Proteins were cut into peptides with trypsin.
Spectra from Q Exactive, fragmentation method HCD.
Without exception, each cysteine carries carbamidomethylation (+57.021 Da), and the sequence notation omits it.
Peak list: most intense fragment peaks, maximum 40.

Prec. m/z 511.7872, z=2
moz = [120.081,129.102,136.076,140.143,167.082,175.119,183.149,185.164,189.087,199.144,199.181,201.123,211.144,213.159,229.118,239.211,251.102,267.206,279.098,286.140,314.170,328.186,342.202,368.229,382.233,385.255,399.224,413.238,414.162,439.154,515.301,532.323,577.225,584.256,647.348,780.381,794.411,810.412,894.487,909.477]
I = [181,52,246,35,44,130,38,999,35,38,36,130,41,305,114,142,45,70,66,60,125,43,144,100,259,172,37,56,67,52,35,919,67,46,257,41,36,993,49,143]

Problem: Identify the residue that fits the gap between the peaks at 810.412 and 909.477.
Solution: The gap equals 99.065 and corresponds to valine (V), which has a residue mass of 99.068.

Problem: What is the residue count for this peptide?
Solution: 8 amino acid residues.

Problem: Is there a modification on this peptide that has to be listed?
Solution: Negative.

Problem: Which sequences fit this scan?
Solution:
#1 LVYDFPIR - almost certain, 99%

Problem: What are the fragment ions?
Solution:
- 120.081: immonium F
- 136.076: immonium Y
- 175.119: y1
- 183.149: int PI-CO
- 185.164: a2
- 211.144: int PI
- 213.159: b2
- 251.102: int YD-CO
- 279.098: int YD
- 368.229: y3-NH3
- 385.255: y3
- 515.301: y4-NH3
- 532.323: y4
- 647.348: y5
- 810.412: y6
- 909.477: y7

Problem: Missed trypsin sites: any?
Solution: Count: 0.

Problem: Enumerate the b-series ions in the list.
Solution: b2.

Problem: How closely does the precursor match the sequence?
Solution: With a calculated m/z of 511.7871, the error comes to +0.2 ppm.

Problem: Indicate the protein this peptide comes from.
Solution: Protein ACTIVITY OF BC1 COMPLEX KINASE 1, chloroplastic (ABC1K1, Q8RWG1), residues 498 to 505 (not unique: other genes encoding it, 3).